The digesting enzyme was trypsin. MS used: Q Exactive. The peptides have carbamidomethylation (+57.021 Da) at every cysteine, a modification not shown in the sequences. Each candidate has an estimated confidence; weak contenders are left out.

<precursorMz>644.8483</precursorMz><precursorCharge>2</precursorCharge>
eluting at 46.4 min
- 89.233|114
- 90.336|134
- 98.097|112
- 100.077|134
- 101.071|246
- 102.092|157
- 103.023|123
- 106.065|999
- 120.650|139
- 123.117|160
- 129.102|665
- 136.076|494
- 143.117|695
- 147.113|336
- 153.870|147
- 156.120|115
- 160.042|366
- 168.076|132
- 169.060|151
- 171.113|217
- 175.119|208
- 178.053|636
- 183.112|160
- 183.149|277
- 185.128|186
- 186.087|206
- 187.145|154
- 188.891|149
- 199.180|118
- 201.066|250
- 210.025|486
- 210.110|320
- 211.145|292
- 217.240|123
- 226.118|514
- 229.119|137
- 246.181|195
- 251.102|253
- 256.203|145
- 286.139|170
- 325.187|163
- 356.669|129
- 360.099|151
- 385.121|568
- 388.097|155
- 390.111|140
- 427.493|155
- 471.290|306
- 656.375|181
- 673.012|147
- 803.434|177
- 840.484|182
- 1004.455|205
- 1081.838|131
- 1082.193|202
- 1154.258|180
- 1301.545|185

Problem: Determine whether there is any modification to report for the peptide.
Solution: No, there is none to report.

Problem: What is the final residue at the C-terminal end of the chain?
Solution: Lysine, written K.

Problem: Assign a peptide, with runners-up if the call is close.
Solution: VADYLAANPQVK [very high]

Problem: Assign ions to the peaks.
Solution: 101.071: imm. Q, 129.102: y1-H2O, 136.076: imm. Y, 143.117: a2, 147.113: y1, 171.113: b2, 246.181: y2, 286.139: b3, 471.290: y4, 656.375: y6, 840.484: y8